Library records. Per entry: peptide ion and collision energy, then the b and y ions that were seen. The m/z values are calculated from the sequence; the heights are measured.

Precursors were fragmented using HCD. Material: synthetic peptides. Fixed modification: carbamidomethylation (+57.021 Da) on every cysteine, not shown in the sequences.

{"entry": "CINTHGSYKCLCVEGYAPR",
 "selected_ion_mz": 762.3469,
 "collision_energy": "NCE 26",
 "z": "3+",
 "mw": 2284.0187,
 "mz": [175.119, 272.172, 274.122, 343.209, 388.165, 476.221, 489.213, 506.272, 531.245, 563.294, 611.261, 612.779, 626.271, 667.803, 676.826, 692.336, 747.818, 758.358, 791.405, 797.352, 830.385, 861.873, 898.914, 933.388, 949.438, 951.435, 971.916, 1006.459, 1061.483, 1064.519, 1224.550],
 "h": [17, 18, 29, 18, 17, 6, 10, 6, 9, 63, 40, 19, 22, 38, 26, 100, 41, 10, 56, 52, 62, 34, 50, 24, 25, 64, 8, 59, 26, 21, 10],
 "assignment": ["y1", "y2", "b2", "y3", "b3", "y8²⁺", "b4", "y4", "b9²⁺", "y5", "b10²⁺", "y10²⁺", "b5", "b11²⁺", "y11²⁺", "y6", "b12²⁺", "y12²⁺", "y7", "b13²⁺", "y14²⁺", "b14²⁺", "y15²⁺", "b8", "y16²⁺", "y8", "b16²⁺", "y17²⁺", "b9", "y9", "y10"]}

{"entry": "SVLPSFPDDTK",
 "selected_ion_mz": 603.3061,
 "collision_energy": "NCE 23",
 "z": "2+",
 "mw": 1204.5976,
 "mz": [147.113, 187.108, 248.160, 300.192, 363.187, 397.245, 453.714, 510.256, 575.267, 631.345, 722.336, 809.368, 906.420, 1019.504],
 "h": [1, 39, 5, 28, 1, 1, 84, 61, 7, 1, 3, 6, 100, 12],
 "assignment": ["y1", "b2", "y2", "b3", "y3", "b4", "y8²⁺", "y9²⁺", "y5", "b6", "y6", "y7", "y8", "y9"]}

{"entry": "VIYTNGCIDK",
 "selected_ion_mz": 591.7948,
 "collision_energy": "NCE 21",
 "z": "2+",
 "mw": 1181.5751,
 "mz": [147.113, 213.160, 262.140, 375.224, 376.223, 477.271, 485.719, 535.254, 542.261, 648.335, 706.319, 807.367, 808.366, 921.450, 970.430, 1036.477, 1083.514],
 "h": [2, 52, 3, 1, 7, 3, 32, 1, 6, 1, 11, 21, 4, 1, 100, 1, 3],
 "assignment": ["y1", "b2", "y2", "y3", "b3", "b4", "y8²⁺", "y4", "y9²⁺", "b6", "y6", "y7", "b7", "b8", "y8", "b9", "y9"]}

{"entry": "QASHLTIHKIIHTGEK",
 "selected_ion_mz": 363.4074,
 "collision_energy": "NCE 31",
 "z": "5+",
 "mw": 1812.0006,
 "mz": [147.113, 217.616, 276.155, 286.145, 333.177, 354.873, 399.229, 426.251, 434.225, 463.277, 463.945, 531.806, 571.283, 684.367, 797.452, 925.547],
 "h": [100, 4, 14, 20, 74, 8, 15, 5, 98, 13, 5, 44, 51, 36, 38, 5],
 "assignment": ["y1", "y4²⁺", "y2", "y5²⁺", "y3", "y9³⁺", "y7²⁺", "y11³⁺", "y4", "y8²⁺", "y12³⁺", "y9²⁺", "y5", "y6", "y7", "y8"]}

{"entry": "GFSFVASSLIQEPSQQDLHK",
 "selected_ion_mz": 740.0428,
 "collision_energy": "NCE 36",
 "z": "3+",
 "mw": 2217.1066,
 "mz": [147.113, 205.097, 284.172, 292.129, 397.256, 439.198, 476.746, 512.283, 541.267, 605.297, 609.303, 640.341, 661.839, 768.400, 805.413, 855.432, 952.485, 1081.527, 1209.586, 1322.670, 1435.754, 1522.786, 1609.818, 1680.855],
 "h": [5, 46, 25, 31, 15, 4, 12, 13, 1, 3, 1, 10, 2, 5, 1, 12, 100, 19, 11, 17, 4, 2, 2, 1],
 "assignment": ["y1", "b2", "y2", "b3", "y3", "b4", "y8²⁺", "y4", "y9²⁺", "y10²⁺", "b6", "y5", "y11²⁺", "y6", "y14²⁺", "y7", "y8", "y9", "y10", "y11", "y12", "y13", "y14", "y15"]}

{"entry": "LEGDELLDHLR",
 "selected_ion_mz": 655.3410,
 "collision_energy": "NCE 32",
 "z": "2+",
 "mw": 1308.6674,
 "mz": [175.119, 243.134, 288.203, 300.155, 327.190, 383.732, 415.182, 425.262, 448.253, 505.767, 534.278, 540.289, 544.225, 598.799, 653.373, 657.309, 766.457, 770.393, 885.420, 895.500, 1010.527, 1022.479, 1067.548, 1135.563, 1196.591],
 "h": [16, 47, 12, 7, 2, 4, 16, 59, 7, 4, 32, 45, 8, 22, 57, 4, 40, 1, 1, 27, 12, 3, 100, 1, 21],
 "assignment": ["y1", "b2", "y2", "b3", "y5²⁺", "y6²⁺", "b4", "y3", "y7²⁺", "y8²⁺", "y9²⁺", "y4", "b5", "y10²⁺", "y5", "b6", "y6", "b7", "b8", "y7", "y8", "b9", "y9", "b10", "y10"]}

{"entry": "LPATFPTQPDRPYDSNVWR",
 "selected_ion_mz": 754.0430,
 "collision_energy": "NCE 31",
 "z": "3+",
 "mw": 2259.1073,
 "mz": [175.119, 211.144, 282.181, 361.198, 383.229, 470.220, 530.297, 574.310, 596.797, 654.310, 661.342, 661.349, 702.836, 766.866, 776.369, 800.394, 817.390, 843.910, 865.916, 939.432, 939.450, 989.974, 1025.493, 1036.485, 1074.019, 1192.586, 1404.666],
 "h": [8, 9, 4, 1, 3, 1, 2, 1, 14, 2, 19, 19, 11, 3, 1, 1, 9, 2, 100, 31, 31, 41, 45, 5, 13, 2, 1],
 "assignment": ["y1", "b2", "b3", "y2", "b4", "y7²⁺", "b5", "y4", "y9²⁺", "y10²⁺", "y5", "b12²⁺", "y11²⁺", "y12²⁺", "y6", "b14²⁺", "y13²⁺", "b15²⁺", "y14²⁺", "y7", "y15²⁺", "y16²⁺", "y17²⁺", "y8", "y18²⁺", "y9", "y11"]}

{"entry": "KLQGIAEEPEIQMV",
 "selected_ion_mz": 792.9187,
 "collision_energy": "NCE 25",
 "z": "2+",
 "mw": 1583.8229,
 "mz": [118.086, 242.186, 249.127, 370.245, 377.185, 483.766, 490.269, 540.350, 548.288, 604.830, 611.388, 619.312, 668.859, 716.365, 734.379, 740.430, 845.407, 869.473, 1045.487, 1095.568, 1208.652, 1336.711],
 "h": [19, 6, 71, 5, 38, 4, 13, 46, 21, 37, 14, 3, 100, 44, 75, 27, 8, 78, 17, 60, 66, 37],
 "assignment": ["y1", "b2", "y2", "b3", "y3", "b9²⁺", "y4", "b5", "b10²⁺", "b11²⁺", "b6", "y5", "b12²⁺", "y6", "b13²⁺", "b7", "y7", "b8", "y9", "b10", "b11", "b12"]}

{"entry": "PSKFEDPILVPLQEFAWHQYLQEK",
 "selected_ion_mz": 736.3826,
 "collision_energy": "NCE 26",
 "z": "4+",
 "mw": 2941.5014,
 "mz": [147.113, 185.092, 276.155, 313.187, 352.666, 401.193, 404.214, 457.735, 460.255, 473.243, 514.277, 517.298, 563.811, 566.283, 589.298, 601.801, 606.305, 612.337, 639.328, 675.336, 680.361, 704.325, 712.370, 739.857, 747.069, 785.411, 797.430, 801.378, 803.886, 808.420, 809.411, 860.428, 877.448, 908.954, 914.462, 945.479, 958.489, 1015.031, 1027.546, 1120.099, 1126.614, 1131.558, 1202.595],
 "h": [2, 1, 3, 2, 7, 11, 3, 25, 1, 1, 42, 2, 22, 1, 3, 1, 59, 1, 9, 2, 3, 7, 1, 3, 2, 1, 1, 4, 6, 2, 2, 5, 1, 100, 11, 3, 12, 13, 11, 1, 10, 2, 2],
 "assignment": ["y1", "b2", "y2", "b3", "b6²⁺", "b7²⁺", "y3", "b8²⁺", "b4", "y7²⁺", "b9²⁺", "y4", "b10²⁺", "y8²⁺", "b5", "y9²⁺", "y14³⁺", "b11²⁺", "y15³⁺", "y10²⁺", "y5", "b6", "b18³⁺", "y11²⁺", "y18³⁺", "y19³⁺", "b14²⁺", "b7", "y12²⁺", "y6", "b20³⁺", "y13²⁺", "y21³⁺", "y14²⁺", "b8", "y7", "y15²⁺", "y16²⁺", "b9", "y18²⁺", "b10", "y8", "y9"]}

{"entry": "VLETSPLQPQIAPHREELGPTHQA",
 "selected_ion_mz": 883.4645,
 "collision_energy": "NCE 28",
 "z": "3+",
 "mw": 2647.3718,
 "mz": [213.160, 218.114, 342.202, 355.172, 443.250, 530.282, 553.273, 569.286, 610.294, 686.342, 721.860, 723.378, 778.402, 842.432, 852.421, 890.958, 954.987, 1011.529, 1060.056, 1137.565, 1154.096, 1218.617, 1371.676, 1442.714, 1555.798, 1780.909],
 "h": [59, 3, 15, 17, 6, 7, 10, 7, 16, 10, 12, 8, 6, 3, 6, 100, 9, 7, 83, 5, 24, 19, 19, 8, 3, 9],
 "assignment": ["b2", "y2", "b3", "y3", "b4", "b5", "y5", "y10²⁺", "y6", "y12²⁺", "y13²⁺", "y7", "y14²⁺", "y15²⁺", "y8", "y16²⁺", "y17²⁺", "y18²⁺", "y19²⁺", "y10", "y21²⁺", "y22²⁺", "y12", "y13", "y14", "y16"]}